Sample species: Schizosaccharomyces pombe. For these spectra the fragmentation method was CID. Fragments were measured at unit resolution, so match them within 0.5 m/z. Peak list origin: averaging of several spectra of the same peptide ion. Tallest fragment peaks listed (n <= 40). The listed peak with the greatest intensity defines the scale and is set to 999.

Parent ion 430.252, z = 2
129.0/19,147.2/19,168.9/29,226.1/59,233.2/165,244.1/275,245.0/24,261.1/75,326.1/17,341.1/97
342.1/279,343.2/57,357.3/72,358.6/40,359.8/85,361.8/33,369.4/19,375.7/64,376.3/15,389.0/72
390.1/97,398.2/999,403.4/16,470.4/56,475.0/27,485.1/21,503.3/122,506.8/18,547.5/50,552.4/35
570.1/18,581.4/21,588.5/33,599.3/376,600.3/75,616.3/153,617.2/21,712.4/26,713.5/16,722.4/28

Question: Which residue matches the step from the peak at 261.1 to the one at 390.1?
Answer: The peaks are 129.0 apart, matching glutamate (E) with residue mass 129.0.

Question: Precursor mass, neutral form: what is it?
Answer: Take the m/z, subtract 1.00728, multiply what remains by 2, and you get 858.489 Da.

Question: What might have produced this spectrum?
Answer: M[+15.9949]IEIIPK (confident)

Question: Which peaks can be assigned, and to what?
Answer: 599.3 = y5, 244.1 = y2, 233.2 = a2, 616.3 = b5, 503.3 = b4, 390.1 = b3, 261.1 = b2, 600.3 = y5 iso1, 357.3 = y3, 226.1 = y2-H2O, 470.4 = y4, 712.4 = y6, 617.2 = b5 iso1, 581.4 = y5-H2O

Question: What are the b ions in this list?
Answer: b2, b3, b4 and b5.

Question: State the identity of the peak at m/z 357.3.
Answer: The ion y3 accounts for m/z 357.3: the last 3 residues (IPK), charge 1+.

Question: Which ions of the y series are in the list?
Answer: y2, y3, y4, y5 and y6.

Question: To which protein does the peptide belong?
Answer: Large ribosomal subunit protein mL43 (mrpl51, Q9UUC8), residues 2 to 8.